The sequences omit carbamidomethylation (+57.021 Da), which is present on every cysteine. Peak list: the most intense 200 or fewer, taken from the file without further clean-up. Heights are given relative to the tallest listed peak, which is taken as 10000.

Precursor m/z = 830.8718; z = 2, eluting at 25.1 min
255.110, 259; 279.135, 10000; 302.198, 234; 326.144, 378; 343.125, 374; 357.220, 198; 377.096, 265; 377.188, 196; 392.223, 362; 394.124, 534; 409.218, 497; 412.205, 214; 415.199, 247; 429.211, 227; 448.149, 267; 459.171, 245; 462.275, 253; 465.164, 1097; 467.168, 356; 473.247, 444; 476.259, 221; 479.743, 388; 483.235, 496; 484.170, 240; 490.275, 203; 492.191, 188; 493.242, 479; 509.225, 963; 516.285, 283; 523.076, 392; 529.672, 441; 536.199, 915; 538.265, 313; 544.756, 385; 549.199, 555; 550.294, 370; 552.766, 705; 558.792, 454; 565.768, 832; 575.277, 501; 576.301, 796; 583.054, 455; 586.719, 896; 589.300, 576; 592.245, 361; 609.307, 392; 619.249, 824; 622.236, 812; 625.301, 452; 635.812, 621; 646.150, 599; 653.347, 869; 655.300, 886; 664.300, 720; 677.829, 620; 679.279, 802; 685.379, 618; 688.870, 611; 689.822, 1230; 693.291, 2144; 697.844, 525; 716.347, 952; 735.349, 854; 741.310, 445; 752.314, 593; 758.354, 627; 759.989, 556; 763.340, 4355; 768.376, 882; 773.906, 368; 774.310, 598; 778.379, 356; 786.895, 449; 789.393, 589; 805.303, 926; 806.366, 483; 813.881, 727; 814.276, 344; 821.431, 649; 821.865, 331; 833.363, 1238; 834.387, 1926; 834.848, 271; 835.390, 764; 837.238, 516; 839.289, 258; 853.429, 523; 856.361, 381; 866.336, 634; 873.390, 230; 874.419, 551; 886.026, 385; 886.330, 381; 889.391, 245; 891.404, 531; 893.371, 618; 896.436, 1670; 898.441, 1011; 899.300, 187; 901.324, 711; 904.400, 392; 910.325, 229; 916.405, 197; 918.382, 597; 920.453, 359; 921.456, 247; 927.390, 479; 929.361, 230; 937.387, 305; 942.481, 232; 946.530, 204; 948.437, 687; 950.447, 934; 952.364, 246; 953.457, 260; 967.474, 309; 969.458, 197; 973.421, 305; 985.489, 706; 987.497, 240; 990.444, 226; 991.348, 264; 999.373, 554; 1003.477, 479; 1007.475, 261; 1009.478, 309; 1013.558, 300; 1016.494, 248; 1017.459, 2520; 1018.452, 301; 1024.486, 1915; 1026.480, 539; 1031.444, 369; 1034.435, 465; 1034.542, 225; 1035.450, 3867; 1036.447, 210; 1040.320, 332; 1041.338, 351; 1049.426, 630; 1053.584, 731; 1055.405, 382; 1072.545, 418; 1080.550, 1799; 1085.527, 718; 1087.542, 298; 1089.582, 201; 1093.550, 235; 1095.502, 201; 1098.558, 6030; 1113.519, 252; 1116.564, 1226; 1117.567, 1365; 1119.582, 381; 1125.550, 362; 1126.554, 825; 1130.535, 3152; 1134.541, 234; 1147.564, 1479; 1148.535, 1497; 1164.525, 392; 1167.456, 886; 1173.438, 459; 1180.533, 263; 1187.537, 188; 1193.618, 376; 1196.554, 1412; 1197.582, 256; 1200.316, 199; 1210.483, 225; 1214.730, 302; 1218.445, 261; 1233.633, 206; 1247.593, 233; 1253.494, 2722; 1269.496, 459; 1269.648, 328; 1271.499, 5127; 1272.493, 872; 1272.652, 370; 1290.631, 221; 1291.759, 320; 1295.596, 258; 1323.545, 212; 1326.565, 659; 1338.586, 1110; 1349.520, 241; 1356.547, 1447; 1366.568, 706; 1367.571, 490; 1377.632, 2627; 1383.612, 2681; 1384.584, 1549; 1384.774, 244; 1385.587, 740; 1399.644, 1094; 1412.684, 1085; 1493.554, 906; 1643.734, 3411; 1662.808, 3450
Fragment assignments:
ion	m/z
y3	409.22
y5	653.35
y6	768.38
y7	896.44
y8	1024.49
y9	1125.55
y10	1196.55
b3	394.12
b4	465.16
b5	536.20
b8	893.37
y8-17	1007.48
y11-18^2	625.30
y12-18	1412.68
b6-18	619.25
b9-17	991.35
p-18^2	821.87
Assignment: DDYAATQQDMLYAR
How sure: very likely
Calculated mass: 1659.7199 Da
Mass error: +5.5 ppm
Backbone bonds with an ion: 8 of 13
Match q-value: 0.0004
Measured neutral mass: 1659.729 Da
Order taken from the database: D1-Y3, M10-L11, Y12-R14

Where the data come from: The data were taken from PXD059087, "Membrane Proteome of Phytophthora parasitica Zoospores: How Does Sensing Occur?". Sample organism: Phytophthora nicotianae. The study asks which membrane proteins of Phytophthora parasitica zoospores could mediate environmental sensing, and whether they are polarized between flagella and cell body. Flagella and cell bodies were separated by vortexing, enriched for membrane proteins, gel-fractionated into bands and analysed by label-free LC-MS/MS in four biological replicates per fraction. Sample conditions: material: zoospore flagella membrane fraction; time: zoospore stage; medium: V8 liquid medium, then 2% water agar for 7 days, zoospores released in water; extract: membrane-enriched (Mem-PER), SDS-PAGE gel band in-gel tryptic digest. The sample was digested using trypsin. Recorded on timsTOF Pro.